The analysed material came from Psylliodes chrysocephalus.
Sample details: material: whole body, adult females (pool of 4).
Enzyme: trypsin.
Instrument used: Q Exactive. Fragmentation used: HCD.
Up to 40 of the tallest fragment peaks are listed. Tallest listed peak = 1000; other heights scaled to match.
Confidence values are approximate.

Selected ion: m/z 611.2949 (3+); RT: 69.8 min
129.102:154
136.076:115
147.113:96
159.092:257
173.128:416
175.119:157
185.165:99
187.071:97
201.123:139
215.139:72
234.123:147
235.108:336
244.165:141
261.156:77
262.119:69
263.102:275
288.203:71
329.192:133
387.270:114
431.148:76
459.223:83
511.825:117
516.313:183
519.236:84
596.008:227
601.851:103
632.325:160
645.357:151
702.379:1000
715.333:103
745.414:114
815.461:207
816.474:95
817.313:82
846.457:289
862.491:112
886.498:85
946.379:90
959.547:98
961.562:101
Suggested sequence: SIWEDGEEALGEEVLR
Match probability: 99%
Monoisotopic mass: 1830.8636 Da
Share of listed intensity explained: 45%
Order not shown by the fragments: S1-I2, W3-E8
What each peak is:
mz,ion
159.092,Imm-W
173.128,a2
175.119,y1
187.071,int GE
201.123,b2
288.203,y2
387.270,y3
516.313,y4
645.357,y5
702.379,y6
815.461,y7
886.498,y8
946.379,b8